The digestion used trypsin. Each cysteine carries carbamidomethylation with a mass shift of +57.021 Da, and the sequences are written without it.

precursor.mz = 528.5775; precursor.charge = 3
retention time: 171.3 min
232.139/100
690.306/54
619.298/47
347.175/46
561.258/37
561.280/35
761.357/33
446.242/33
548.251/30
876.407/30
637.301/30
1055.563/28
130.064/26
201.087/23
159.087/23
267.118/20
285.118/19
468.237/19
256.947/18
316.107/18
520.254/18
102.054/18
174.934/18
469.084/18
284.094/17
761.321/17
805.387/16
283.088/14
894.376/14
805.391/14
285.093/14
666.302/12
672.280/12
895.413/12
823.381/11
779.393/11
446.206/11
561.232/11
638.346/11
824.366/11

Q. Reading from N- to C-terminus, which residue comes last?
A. R, that is, arginine.

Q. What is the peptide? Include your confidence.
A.
#1 EAVHEAWAEDVDGR [99%]

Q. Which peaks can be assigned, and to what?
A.
| m/z | ion |
|---|---|
| 232.139 | y2 |
| 347.175 | y3 |
| 446.242 | y4 |
| 561.258 | y5 |
| 690.306 | y6 |
| 761.357 | y7 |
| 201.087 | b2 |
| 637.301 | b6 |
| 823.381 | b7 |
| 894.376 | b8 |
| 619.298 | b11++ |
| 672.280 | y6-H2O |
| 548.251 | b5-H2O |
| 805.387 | b7-H2O |
| 876.407 | b8-H2O |
| 102.054 | a1 |

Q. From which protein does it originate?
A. Pyruvate kinase (pkm.L, A0A8J1MGQ5), residues 535 to 548 (not unique: other genes encoding it, 1).

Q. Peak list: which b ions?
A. b2, b6, b7, b8 and b11.

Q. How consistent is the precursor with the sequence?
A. We calculate m/z 528.5743, so the error is +6.0 ppm.